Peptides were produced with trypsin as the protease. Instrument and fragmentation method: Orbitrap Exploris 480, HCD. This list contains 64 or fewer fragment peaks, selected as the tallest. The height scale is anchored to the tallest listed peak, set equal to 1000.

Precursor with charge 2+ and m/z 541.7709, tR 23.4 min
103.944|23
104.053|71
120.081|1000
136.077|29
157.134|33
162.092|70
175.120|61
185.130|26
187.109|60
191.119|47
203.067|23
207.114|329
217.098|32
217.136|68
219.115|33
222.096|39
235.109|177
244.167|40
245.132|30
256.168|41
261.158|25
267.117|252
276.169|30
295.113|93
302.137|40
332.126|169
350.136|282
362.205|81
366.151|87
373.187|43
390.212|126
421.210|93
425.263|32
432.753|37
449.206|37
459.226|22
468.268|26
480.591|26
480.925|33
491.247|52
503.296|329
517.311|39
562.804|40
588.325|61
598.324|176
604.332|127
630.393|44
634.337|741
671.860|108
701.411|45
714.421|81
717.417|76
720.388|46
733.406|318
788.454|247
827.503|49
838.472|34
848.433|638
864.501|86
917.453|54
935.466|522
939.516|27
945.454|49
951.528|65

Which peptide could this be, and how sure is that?
FSDVMLNTR - 99%

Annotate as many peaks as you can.
y(1) (175.120); y(2) (276.169); y(3) (390.212); y(4) (503.296); y(5) (634.337); y(6) (733.406); y(7) (848.433); y(8) (935.466); b(2) (235.109); b(3) (350.136); b(4) (449.206); y(3)-17 (373.187); y(8)-18 (917.453); b(2)-18 (217.098); b(3)-18 (332.126); a(2) (207.114); a(4) (421.210); internal SD (203.067); internal ML (245.132); internal SDV (302.137); internal DVML (459.226); imm M (104.053); imm F (120.081)
Probable second peptide in the scan: MYAIIETGGK, charge 2, m/z 541.78; its peaks: y(3) (261.158); b(2) (295.113); y(4) (362.205); b(3) (366.151); y(5) (491.247); y(6) (604.332); y(7) (717.417); y(8) (788.454)